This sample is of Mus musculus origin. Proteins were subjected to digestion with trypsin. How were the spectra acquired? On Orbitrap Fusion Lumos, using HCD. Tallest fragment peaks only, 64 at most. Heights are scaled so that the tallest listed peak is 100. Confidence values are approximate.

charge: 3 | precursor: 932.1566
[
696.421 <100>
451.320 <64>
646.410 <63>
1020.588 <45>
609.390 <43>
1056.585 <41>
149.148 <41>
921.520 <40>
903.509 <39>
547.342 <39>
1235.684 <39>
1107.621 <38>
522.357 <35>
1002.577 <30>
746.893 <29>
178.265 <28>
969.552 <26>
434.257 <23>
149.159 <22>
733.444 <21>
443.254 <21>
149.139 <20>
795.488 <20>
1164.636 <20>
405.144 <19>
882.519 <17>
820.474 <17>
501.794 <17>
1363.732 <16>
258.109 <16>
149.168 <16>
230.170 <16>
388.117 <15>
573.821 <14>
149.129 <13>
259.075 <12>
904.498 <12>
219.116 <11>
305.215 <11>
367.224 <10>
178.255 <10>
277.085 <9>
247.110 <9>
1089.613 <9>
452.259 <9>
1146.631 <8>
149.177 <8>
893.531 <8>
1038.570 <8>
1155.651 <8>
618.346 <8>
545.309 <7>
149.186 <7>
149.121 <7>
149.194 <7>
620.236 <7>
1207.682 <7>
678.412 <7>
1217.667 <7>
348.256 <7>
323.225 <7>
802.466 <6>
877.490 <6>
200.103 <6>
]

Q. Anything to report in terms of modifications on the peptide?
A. Yes, the peptide has a TMTpro tag on the N-terminus, oxidation on M13 and a TMTpro tag on K22.

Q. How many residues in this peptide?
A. 22 amino acid residues.

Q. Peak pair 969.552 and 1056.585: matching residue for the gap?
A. Observed difference: 87.033. Matching residue: serine (S). Residue mass: 87.032.

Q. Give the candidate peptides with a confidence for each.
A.
- (+304.21)-ELVSSTVSGAQEM(+15.99)VSSSVSSAK(+304.21) (0.99)

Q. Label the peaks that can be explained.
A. 451.320 is y1 | 522.357 is y2 | 609.390 is y3 | 696.421 is y4 | 795.488 is y5 | 882.519 is y6 | 969.552 is y7 | 1056.585 is y8 | 1155.651 is y9 | 434.257 is b1 | 547.342 is b2 | 646.410 is b3 | 733.444 is b4 | 820.474 is b5 | 921.520 is b6 | 1020.588 is b7 | 1107.621 is b8 | 1164.636 is b9 | 1235.684 is b10 | 1363.732 is b11 | 678.412 is y4-H2O | 1038.570 is y8-H2O | 802.466 is b5-H2O | 903.509 is b6-H2O | 1002.577 is b7-H2O | 1089.613 is b8-H2O | 1146.631 is b9-H2O | 1217.667 is b10-H2O | 893.531 is a6 | 1207.682 is a10 | 200.103 is internal-AQ | 219.116 is internal-M(+15.99)V-CO | 247.110 is internal-M(+15.99)V | 258.109 is internal-QE | 259.075 is internal-EM(+15.99)-H2O | 277.085 is internal-EM(+15.99) | 405.144 is internal-QEM(+15.99) | 305.215 is whole tag

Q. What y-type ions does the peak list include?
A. y1, y2, y3, y4, y5, y6, y7, y8 and y9.